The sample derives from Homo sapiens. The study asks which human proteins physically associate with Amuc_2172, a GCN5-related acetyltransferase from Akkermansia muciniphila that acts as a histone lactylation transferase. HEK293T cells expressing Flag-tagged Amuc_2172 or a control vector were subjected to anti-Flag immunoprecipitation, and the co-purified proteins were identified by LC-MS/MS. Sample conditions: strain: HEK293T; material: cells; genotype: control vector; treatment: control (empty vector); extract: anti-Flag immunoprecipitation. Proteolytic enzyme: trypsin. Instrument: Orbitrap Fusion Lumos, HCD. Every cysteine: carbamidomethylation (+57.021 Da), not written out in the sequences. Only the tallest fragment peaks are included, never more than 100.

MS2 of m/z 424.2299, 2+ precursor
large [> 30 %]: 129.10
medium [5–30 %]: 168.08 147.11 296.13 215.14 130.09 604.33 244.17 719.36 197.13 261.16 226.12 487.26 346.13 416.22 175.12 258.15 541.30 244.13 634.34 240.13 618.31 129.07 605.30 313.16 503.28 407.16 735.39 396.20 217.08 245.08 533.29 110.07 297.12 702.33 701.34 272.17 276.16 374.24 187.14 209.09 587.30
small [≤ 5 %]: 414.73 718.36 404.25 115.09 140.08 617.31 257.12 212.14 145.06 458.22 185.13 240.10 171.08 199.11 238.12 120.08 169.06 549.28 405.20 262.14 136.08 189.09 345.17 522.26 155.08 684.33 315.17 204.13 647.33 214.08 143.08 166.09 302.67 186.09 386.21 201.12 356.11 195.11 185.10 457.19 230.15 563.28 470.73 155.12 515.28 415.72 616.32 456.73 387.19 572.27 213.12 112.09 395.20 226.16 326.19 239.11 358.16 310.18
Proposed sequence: KTDELNK
Conf.: 99%
Modified residues: none
Formula: C35H62N10O14
Theoretical neutral mass: 846.4447 Da
Bond coverage: 6 of 6
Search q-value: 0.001
Source protein: Uveal autoantigen with coiled-coil domains and ankyrin repeats (UACA, Q9BZF9)
Residues: 1064-1070
Protein's organism: Homo sapiens
Stretches of unproven order: none
Fragment ions: [(129.10, "y1-H2O"), (130.09, "y1-NH3"), (147.11, "y1"), (212.14, "b2-H2O"), (213.12, "b2-NH3"), (230.15, "b2"), (244.13, "y2-NH3"), (261.16, "y2"), (345.17, "b3"), (374.24, "y3"), (415.72, "parent-NH3 2+"), (457.19, "b4-NH3"), (503.28, "y4"), (587.30, "b5"), (618.31, "y5"), (701.34, "b6"), (702.33, "y6-NH3"), (719.36, "y6")]